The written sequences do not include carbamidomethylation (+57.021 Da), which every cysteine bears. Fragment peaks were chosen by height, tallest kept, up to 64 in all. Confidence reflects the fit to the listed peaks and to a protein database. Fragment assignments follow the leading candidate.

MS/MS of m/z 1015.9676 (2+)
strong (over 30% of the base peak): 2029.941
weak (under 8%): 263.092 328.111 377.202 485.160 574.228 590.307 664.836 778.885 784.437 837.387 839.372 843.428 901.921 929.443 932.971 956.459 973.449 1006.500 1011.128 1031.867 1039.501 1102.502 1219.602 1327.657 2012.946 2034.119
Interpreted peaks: 377.202 [y3], 973.449 [y8], 1102.502 [y9], 664.836 [y11 2+], 778.885 [y13 2+], 929.443 [b8], 328.111 [b3-H2O]
Proposed sequence: ESEEIDLIQ(deam)HACDITEK, 75% / ESEEIDLIQHACDITEK selected as M+1, 10%
Species: Flavobacterium johnsoniae
Observed mass: 2029.921 Da

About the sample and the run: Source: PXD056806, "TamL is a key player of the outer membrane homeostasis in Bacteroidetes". The material is from Flavobacterium johnsoniae. Digested with trypsin. Measured on timsTOF Pro.